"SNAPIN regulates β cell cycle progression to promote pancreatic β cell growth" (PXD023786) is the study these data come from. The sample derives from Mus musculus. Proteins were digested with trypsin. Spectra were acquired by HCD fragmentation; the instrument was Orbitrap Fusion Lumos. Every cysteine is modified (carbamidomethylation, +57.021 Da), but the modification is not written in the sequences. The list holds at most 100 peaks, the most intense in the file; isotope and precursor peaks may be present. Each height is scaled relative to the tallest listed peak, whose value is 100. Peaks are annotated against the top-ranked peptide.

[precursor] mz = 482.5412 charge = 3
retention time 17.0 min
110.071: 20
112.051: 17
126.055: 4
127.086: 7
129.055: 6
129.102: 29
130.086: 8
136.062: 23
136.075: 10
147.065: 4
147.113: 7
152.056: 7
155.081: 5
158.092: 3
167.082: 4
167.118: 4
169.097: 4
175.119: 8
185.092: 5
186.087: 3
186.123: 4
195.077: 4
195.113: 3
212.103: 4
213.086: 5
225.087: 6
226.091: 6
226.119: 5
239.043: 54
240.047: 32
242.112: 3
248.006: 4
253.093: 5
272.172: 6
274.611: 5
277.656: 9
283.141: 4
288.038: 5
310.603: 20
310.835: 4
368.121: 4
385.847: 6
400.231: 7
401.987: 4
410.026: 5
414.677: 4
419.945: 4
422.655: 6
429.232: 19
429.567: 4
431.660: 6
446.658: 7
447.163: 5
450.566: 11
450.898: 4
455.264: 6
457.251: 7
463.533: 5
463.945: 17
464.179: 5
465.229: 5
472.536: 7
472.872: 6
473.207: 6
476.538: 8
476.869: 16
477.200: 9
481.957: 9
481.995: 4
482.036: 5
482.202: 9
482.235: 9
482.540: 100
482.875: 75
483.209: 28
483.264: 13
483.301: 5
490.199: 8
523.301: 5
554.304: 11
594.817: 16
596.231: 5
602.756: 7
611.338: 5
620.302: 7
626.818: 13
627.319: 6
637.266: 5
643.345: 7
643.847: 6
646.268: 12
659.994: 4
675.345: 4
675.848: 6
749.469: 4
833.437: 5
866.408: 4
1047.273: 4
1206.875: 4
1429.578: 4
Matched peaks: 175.12 (y1+ +R), 272.17 (y2+ +P), 400.23 (y4+ +GA), 457.25 (y5+ +G), 554.30 (y6+ +P), 277.66 (y6++), 490.20 (y10++), 602.76 (y12++ +PQ), 646.27 (y13++ +S), 463.53 (y14+++ +P), 155.08 (b2+ +GP), 242.11 (b3+ +S), 158.09 (y1-NH3+), 637.27 (y13-H2O++), 127.09 (a2+), 476.54 (prec-H2O+++), 476.87 (prec-NH3+++), 482.54 (prec+++), 477.20 (prec-NH3+++ 13C), 482.88 (prec+++ 13C), 483.21 (prec+++ 13C2)
Top candidate: GPSPQDQSGPGGAPR with a calcium ion in place of two protons (+37.947 Da) (unlocalised), 90%
Precursor neutral mass: 1444.602 Da